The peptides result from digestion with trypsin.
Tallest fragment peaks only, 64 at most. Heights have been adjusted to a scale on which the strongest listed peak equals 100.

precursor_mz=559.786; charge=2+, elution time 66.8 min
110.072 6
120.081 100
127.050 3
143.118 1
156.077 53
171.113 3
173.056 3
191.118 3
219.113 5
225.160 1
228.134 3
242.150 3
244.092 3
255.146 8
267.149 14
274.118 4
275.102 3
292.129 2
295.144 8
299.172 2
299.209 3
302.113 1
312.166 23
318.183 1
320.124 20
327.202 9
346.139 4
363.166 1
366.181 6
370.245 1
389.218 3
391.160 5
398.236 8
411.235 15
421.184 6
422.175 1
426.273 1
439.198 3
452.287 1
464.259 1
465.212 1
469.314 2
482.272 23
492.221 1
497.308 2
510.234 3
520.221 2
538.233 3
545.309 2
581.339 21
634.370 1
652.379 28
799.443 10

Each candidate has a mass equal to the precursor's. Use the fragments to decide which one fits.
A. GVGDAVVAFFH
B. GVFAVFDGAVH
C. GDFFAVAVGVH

Which one? C, GDFFAVAVGVH. Compare the matched b and y ions: 1 for A, 2 for B and 11 for C.

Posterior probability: 99%
Peak assignments: [(110.072, "H immonium"), (120.081, "F immonium"), (143.118, "internal AV-CO"), (156.077, "y1"), (171.113, "internal AV"), (173.056, "b2"), (191.118, "internal FA-CO"), (219.113, "internal FA"), (228.134, "internal AVG"), (242.150, "internal AVA"), (255.146, "y2"), (267.149, "internal FF-CO"), (292.129, "a3"), (295.144, "internal FF"), (302.113, "b3-H2O"), (312.166, "y3"), (318.183, "internal FAV"), (320.124, "b3"), (327.202, "internal VAVG"), (366.181, "internal FFA"), (389.218, "internal FAVA"), (411.235, "y4"), (482.272, "y5"), (510.234, "a5"), (520.221, "b5-H2O"), (538.233, "b5"), (581.339, "y6"), (652.379, "y7"), (799.443, "y8")]